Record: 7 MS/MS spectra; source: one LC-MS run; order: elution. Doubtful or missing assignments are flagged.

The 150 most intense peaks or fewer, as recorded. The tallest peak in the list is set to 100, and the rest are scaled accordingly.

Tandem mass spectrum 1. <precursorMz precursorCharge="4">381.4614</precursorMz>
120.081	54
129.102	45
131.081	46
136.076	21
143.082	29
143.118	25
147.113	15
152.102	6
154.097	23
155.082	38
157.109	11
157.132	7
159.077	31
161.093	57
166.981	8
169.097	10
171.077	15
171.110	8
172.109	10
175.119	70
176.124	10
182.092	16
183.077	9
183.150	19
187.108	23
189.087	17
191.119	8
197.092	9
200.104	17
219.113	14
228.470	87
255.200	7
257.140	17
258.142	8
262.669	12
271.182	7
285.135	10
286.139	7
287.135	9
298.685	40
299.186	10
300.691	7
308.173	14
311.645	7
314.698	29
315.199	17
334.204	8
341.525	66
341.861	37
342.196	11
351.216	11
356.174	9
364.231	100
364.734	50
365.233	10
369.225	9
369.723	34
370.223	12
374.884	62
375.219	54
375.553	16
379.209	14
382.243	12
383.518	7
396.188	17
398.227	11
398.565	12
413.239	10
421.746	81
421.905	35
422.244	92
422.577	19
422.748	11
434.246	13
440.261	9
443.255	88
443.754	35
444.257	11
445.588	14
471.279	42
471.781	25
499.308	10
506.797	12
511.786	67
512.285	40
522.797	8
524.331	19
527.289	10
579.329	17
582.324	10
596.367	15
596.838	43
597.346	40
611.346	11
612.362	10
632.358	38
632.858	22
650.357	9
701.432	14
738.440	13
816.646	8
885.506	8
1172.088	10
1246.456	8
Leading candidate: no reliable match

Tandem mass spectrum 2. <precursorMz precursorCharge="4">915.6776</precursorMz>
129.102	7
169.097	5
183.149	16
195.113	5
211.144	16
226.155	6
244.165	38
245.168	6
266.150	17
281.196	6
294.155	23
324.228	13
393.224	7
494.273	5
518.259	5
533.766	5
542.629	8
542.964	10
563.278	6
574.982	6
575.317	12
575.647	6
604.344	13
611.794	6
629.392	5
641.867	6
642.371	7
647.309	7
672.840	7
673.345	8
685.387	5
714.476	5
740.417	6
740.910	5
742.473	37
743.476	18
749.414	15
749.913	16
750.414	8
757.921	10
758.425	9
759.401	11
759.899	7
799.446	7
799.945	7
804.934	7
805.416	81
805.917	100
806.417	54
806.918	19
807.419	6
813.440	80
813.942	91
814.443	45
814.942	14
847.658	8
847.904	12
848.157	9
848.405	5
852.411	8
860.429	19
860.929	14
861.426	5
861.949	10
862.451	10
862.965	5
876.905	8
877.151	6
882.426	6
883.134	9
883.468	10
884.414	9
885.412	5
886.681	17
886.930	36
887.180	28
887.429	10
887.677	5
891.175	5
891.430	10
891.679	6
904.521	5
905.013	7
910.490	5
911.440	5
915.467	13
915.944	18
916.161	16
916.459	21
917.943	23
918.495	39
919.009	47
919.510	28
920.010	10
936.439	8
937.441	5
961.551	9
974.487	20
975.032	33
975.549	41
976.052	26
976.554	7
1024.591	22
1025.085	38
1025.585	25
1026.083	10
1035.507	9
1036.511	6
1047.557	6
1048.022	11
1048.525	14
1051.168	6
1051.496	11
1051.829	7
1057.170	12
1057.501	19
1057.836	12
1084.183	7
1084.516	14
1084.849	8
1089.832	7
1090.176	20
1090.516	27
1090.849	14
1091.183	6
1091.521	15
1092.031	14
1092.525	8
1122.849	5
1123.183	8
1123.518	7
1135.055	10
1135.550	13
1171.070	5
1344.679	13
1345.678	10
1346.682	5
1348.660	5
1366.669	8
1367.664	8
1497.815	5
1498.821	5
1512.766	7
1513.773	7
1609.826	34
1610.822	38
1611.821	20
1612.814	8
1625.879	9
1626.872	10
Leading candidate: no confident match

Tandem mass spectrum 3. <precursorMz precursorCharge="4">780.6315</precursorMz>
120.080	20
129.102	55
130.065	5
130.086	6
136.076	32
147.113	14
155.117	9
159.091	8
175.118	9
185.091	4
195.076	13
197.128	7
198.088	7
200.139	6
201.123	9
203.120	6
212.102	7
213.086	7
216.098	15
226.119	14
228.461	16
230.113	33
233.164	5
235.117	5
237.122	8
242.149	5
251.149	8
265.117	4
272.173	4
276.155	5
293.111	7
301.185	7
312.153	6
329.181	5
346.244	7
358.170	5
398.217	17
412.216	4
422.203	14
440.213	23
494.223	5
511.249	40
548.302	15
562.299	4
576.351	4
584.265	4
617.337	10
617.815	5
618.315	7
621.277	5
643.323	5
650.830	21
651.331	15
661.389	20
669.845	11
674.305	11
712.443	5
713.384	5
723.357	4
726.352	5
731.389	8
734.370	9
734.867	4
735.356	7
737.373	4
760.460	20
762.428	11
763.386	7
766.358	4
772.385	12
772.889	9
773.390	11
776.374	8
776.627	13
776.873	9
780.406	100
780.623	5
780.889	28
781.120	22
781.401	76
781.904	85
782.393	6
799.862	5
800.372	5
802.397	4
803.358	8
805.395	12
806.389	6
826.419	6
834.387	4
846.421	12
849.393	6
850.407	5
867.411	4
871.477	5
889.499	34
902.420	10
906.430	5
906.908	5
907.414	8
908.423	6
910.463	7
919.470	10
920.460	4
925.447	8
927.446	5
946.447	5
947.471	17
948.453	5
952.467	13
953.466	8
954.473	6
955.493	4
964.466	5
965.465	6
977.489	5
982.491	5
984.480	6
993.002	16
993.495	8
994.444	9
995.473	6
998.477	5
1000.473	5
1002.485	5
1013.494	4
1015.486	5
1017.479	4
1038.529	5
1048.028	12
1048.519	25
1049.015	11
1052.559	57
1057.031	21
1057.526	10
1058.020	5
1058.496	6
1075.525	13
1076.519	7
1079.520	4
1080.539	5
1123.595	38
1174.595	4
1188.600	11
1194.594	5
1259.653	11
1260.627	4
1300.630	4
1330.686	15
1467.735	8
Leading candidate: unassigned

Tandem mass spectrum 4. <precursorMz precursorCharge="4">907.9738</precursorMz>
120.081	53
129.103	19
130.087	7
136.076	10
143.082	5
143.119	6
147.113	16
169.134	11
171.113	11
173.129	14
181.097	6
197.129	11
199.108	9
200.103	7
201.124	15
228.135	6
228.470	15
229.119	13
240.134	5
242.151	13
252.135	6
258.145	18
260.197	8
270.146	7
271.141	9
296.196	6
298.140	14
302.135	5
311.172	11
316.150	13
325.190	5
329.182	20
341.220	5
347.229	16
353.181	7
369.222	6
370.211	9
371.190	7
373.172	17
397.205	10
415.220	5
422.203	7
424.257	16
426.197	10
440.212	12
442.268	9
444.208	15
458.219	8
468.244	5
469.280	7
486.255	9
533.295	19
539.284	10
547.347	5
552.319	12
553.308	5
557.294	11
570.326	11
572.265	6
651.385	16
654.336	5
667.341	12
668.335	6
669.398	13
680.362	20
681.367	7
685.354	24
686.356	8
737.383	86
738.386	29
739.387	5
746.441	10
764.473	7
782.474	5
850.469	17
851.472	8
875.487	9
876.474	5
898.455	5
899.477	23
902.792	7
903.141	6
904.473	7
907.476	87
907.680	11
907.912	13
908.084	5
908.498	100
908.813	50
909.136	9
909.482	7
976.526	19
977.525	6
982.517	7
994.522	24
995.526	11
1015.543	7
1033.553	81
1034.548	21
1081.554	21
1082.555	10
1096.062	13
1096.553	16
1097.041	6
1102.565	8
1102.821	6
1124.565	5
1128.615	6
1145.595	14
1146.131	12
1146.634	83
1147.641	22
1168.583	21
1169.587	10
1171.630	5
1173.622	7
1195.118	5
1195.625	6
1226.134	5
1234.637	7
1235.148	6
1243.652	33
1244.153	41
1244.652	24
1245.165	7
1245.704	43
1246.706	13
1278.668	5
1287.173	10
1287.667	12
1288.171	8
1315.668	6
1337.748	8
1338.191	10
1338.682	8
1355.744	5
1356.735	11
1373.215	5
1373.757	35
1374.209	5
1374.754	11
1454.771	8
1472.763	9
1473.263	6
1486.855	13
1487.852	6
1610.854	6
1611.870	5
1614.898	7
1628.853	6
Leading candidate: no confident match

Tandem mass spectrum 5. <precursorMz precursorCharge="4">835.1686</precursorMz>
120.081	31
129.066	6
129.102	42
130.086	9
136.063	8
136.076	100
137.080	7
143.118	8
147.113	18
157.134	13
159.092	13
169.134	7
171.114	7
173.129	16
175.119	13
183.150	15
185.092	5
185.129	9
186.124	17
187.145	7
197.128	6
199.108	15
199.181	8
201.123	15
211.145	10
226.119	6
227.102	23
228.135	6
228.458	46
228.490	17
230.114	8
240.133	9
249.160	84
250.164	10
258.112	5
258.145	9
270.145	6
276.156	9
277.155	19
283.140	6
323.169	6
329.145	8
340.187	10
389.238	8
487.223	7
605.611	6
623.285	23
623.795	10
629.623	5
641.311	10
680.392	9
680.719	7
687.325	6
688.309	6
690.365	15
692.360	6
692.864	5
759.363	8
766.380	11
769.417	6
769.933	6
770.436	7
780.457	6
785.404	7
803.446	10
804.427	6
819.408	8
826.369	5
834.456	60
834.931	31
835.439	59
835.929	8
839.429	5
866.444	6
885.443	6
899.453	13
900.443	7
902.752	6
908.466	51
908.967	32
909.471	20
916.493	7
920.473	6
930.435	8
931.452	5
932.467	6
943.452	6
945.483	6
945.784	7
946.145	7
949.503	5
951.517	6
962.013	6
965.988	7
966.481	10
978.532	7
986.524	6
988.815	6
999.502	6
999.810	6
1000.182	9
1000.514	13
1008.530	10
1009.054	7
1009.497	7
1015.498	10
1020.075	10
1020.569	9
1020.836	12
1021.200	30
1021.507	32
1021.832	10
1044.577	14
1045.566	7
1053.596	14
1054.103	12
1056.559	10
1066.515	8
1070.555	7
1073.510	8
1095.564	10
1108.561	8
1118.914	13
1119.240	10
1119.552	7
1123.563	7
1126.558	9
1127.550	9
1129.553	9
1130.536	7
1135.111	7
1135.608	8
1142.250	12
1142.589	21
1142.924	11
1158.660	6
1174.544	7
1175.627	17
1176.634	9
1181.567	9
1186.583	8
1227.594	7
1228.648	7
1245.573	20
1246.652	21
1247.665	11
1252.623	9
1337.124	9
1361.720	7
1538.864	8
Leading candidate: no peptide assigned

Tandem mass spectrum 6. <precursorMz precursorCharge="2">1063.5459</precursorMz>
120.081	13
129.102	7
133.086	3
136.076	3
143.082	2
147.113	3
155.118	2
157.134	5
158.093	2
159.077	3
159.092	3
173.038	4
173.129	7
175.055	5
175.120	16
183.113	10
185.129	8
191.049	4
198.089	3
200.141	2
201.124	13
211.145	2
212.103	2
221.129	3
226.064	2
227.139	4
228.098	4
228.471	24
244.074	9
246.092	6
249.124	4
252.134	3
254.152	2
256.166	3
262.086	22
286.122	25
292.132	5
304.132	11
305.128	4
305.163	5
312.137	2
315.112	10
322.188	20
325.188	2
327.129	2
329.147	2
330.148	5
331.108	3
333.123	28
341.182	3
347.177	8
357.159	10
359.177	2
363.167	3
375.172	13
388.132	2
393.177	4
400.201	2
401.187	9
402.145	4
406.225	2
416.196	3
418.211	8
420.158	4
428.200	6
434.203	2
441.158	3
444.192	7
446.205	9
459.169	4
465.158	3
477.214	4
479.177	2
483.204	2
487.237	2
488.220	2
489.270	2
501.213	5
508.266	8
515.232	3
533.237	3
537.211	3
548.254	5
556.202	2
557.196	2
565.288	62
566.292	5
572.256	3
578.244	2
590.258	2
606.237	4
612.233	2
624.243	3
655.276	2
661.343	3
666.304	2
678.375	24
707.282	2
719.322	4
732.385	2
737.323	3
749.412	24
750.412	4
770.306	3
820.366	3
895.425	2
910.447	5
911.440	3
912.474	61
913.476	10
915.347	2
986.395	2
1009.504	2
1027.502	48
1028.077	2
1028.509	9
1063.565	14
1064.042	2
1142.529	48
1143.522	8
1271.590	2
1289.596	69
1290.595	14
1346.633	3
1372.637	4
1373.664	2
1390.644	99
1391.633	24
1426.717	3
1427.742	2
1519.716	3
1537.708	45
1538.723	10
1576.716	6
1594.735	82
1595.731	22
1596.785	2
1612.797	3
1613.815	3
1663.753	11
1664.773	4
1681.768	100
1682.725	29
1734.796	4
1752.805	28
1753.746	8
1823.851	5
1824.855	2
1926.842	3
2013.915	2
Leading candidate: not identified

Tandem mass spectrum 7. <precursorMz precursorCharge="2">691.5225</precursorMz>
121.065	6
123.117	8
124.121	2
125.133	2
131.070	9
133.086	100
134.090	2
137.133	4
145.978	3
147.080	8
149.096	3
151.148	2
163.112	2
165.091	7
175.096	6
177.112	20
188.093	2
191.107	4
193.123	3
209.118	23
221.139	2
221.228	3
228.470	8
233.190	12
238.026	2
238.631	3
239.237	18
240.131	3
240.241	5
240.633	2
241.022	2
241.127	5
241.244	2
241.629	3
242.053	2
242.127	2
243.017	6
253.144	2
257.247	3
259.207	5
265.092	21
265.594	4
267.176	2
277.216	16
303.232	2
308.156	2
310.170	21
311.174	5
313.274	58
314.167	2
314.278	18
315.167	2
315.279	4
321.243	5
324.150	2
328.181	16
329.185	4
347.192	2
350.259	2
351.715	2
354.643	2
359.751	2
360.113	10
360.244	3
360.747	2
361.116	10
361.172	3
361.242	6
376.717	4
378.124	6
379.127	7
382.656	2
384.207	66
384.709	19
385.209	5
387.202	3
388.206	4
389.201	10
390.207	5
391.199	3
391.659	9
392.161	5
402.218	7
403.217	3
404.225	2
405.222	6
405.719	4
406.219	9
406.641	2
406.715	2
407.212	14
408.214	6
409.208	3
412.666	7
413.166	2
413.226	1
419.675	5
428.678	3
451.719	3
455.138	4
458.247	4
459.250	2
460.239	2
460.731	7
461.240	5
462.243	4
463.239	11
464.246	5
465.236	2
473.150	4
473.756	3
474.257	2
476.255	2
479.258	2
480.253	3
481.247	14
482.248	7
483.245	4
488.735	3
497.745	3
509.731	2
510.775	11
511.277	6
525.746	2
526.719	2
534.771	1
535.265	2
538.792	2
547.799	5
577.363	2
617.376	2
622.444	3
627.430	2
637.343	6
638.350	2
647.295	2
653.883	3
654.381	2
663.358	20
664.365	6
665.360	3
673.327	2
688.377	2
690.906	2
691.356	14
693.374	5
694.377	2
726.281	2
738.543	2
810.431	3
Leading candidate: no confident match

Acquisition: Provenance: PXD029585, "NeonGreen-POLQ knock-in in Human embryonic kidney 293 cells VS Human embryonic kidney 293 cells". Sample origin: Homo sapiens. Sample conditions: strain: HEK-293T; material: nuclear extract; extract: mNeonGreen-Trap immunoprecipitation. Digestion: trypsin. These are HCD spectra acquired on Orbitrap Exploris 480.